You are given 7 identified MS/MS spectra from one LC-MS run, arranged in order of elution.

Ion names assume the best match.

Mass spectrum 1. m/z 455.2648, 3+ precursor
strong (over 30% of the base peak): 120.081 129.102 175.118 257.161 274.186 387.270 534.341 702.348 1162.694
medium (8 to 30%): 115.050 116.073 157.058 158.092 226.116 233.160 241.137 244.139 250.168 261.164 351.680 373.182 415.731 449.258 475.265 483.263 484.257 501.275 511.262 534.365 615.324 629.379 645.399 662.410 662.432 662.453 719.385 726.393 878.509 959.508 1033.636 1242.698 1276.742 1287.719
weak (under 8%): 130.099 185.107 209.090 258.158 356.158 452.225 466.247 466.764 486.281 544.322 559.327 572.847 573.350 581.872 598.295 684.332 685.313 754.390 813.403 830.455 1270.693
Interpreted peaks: y1 at 175.12, y2 at 274.19, y3 at 387.27, y4 at 534.34, y5 at 662.43, y7 at 878.51, y9 at 1162.69, y10 at 1276.74, b4 at 486.28, b6 at 702.35, b6²⁺ at 351.68, b7 at 830.46, b7²⁺ at 415.73, y1-NH3 at 158.09, y2-NH3 at 257.16, y5-NH3 at 645.40, y9-H2O²⁺ at 572.85, y9-NH3²⁺ at 573.35, b6-H2O at 684.33, b6-NH3 at 685.31, b8-H2O at 959.51, precursor-H2O³⁺ at 449.26, internal-RTD at 373.18, internal-KRTD at 501.28, imm. F at 120.08
Putative IDs:
* SNKRTDKFIVR, probability 99%
Mass error: -0.4 ppm

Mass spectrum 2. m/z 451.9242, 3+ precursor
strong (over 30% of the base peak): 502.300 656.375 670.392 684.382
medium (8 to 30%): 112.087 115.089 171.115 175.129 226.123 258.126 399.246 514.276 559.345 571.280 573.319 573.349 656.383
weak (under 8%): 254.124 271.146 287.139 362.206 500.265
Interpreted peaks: y4 at 502.30, y6 at 670.39, b3 at 399.25, b4 at 514.28, b6 at 684.38, y2-NH3 at 287.14, b2-NH3 at 254.12, a6 at 656.38, imm. R-NH3 at 112.09
Putative IDs:
* RNKDGIPAVVER, probability 90%
Mass error: -1.2 ppm

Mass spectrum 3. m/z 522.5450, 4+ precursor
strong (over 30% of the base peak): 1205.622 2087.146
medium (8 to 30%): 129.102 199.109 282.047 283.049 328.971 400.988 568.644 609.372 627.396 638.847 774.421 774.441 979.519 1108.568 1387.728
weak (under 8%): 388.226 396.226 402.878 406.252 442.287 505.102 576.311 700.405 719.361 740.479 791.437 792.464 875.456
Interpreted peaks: y6 at 791.44, y6²⁺ at 396.23, y8 at 979.52, y9 at 1108.57, y10 at 1205.62, y11²⁺ at 638.85, y15³⁺ at 568.64, b8²⁺ at 406.25, y4-NH3 at 576.31, y6-NH3 at 774.42, y7-NH3 at 875.46, y12-NH3 at 1387.73, precursor at 2087.15
Putative IDs:
* AAIKLADKAPESTPTVYRR, probability 90%
Mass error: -1.2 ppm

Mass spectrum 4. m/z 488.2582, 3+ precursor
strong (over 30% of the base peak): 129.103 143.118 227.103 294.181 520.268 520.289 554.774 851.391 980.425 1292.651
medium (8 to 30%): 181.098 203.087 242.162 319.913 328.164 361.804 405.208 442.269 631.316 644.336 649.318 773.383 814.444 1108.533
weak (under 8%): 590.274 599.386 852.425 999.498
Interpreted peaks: y2 at 294.18, y4 at 520.27, y5 at 649.32, y7 at 851.39, y8 at 980.43, y9 at 1108.53, y9²⁺ at 554.77, y11 at 1292.65, b8 at 814.44, y1-H2O at 129.10, y3-H2O at 405.21, y5-H2O at 631.32, a2 at 143.12, internal-EP at 227.10
Putative IDs:
* AVALKEAMEPEFK, probability 99%
Mass error: -0.7 ppm

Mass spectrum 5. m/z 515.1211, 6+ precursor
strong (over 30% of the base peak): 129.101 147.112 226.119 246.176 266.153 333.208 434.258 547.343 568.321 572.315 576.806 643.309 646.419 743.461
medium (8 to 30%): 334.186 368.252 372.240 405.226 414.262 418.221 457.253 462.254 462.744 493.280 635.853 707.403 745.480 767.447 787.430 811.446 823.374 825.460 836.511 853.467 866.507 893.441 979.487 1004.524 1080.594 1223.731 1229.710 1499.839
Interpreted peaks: y1 at 147.11, y2 at 246.18, y3 at 333.21, y4 at 434.26, y5 at 547.34, y6 at 646.42, y7 at 743.46, y7²⁺ at 372.24, y1-H2O at 129.10
Putative IDs:
* ADERPGKINLGIGVYKDETGKTPVLTSVK, probability 90%
Mass error: +0.3 ppm

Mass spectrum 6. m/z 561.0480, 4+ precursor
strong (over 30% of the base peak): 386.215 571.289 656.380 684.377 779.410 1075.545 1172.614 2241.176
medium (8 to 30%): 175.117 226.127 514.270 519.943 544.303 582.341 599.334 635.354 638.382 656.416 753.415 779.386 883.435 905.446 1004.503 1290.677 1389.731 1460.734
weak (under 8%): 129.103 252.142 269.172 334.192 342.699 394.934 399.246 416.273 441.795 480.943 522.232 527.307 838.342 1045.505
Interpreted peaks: y1 at 175.12, y3 at 386.22, y11 at 1389.73, y12 at 1460.73, y13²⁺ at 779.41, y13³⁺ at 519.94, b3 at 399.25, b4 at 514.27, b5 at 571.29, b6 at 684.38, b6²⁺ at 342.70, y8-NH3 at 1045.51, a6 at 656.38, precursor at 2241.18
Putative IDs:
* RNKDGIPAVVERLEYDPNR, probability 90%
Mass error: -1.5 ppm

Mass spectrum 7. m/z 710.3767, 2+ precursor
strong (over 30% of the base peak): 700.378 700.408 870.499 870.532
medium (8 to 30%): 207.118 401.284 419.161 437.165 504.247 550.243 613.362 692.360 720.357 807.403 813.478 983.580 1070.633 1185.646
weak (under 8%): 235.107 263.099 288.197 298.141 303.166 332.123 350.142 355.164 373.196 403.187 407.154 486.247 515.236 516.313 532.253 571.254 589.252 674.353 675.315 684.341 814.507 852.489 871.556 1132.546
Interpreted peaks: y3 at 401.28, y4 at 516.31, y5 at 613.36, y6 at 700.41, y7 at 813.48, y8 at 870.50, y9 at 983.58, y10 at 1070.63, y11 at 1185.65, b2 at 235.11, b4 at 437.17, b5 at 550.24, b7 at 720.36, b11 at 1132.55, y8-H2O at 852.49, b3-H2O at 332.12, b4-H2O at 419.16, b6-H2O at 589.25, a7 at 692.36, internal-FD at 263.10
Putative IDs:
* SFDSLGLSPDILR, probability 99%
Mass error: -1.2 ppm

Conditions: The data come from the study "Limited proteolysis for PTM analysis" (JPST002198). Digestion protease: trypsin. Recorded on TripleTOF 5600.